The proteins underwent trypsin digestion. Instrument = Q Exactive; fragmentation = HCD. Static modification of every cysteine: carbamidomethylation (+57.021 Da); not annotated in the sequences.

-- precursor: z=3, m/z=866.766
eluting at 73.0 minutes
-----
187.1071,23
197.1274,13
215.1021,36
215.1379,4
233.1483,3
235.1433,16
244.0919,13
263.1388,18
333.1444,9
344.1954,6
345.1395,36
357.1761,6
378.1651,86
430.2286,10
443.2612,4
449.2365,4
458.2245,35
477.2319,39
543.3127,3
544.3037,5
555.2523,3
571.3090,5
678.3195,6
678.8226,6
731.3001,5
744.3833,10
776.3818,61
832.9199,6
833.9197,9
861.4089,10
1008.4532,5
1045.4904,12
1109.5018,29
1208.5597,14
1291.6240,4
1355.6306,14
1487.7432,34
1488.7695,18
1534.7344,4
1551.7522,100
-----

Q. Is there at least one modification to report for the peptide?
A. Yes. Mods: oxidation on M15 and a diglycine remnant of ubiquitin on K18.

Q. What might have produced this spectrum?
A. DVYVITDQIPVFVTM(ox)SQK(gg)NDR
Estimated confidence: 99%

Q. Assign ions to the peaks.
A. [(861.4089, "y6"), (1008.4532, "y7"), (1109.5018, "y8"), (555.2523, "y8²⁺"), (1208.5597, "y9"), (1355.6306, "y10"), (678.3195, "y10²⁺"), (1551.7522, "y12"), (776.3818, "y12²⁺"), (832.9199, "y13²⁺"), (215.1021, "b2"), (378.1651, "b3"), (477.2319, "b4"), (1534.7344, "y12-NH3"), (744.3833, "y12-CH4SO²⁺"), (187.1071, "a2"), (449.2365, "a4"), (197.1274, "PV internal"), (215.1379, "IT internal"), (235.1433, "VY-CO internal"), (244.0919, "DQ internal"), (263.1388, "VY internal"), (344.1954, "PVF internal"), (345.1395, "TDQ internal"), (357.1761, "DQI internal"), (443.2612, "PVFV internal"), (458.2245, "ITDQ internal"), (678.8226, "y10²⁺+i")]

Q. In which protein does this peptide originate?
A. Transmembrane glycoprotein NMB (Gpnmb, Q99P91), residues 228 to 248.